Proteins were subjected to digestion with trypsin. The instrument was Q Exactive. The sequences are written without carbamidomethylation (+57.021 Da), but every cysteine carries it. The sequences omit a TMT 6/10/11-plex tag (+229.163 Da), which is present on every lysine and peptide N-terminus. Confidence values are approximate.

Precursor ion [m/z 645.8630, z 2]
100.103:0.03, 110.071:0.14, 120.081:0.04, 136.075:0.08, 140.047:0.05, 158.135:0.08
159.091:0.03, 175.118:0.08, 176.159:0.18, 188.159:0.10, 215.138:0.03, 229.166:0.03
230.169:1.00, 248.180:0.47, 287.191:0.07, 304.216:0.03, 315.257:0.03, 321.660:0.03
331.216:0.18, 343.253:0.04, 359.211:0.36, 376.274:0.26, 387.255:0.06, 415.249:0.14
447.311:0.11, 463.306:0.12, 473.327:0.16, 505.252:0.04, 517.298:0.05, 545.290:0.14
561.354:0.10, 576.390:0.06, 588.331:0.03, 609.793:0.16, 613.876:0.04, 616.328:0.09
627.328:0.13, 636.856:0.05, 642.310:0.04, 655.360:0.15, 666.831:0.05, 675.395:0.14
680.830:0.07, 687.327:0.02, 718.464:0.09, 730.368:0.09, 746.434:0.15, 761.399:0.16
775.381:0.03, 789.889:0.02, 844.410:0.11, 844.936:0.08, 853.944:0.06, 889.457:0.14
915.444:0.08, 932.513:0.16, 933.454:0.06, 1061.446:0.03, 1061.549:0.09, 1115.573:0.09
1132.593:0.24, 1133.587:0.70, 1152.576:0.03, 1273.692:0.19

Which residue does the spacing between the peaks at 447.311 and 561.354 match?
The gap equals 114.043 and corresponds to asparagine (N), which has a residue mass of 114.043.

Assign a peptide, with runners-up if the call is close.
EWANNAK
Conf.: 0.99
Other possibilities: none

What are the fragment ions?
159.091 (immonium W); 230.169 (intact tag); 331.216 (a(1)); 359.211 (b(1)); 376.274 (y(1)); 447.311 (y(2)); 517.298 (a(2)); 545.290 (b(2)); 561.354 (y(3)); 588.331 (a(3)); 616.328 (b(3)); 636.856 (p-H2O^2); 675.395 (y(4)); 730.368 (b(4)); 746.434 (y(5)); 844.410 (b(5)); 915.444 (b(6)); 932.513 (y(6))

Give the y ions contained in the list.
y1, y2, y3, y4, y5 and y6.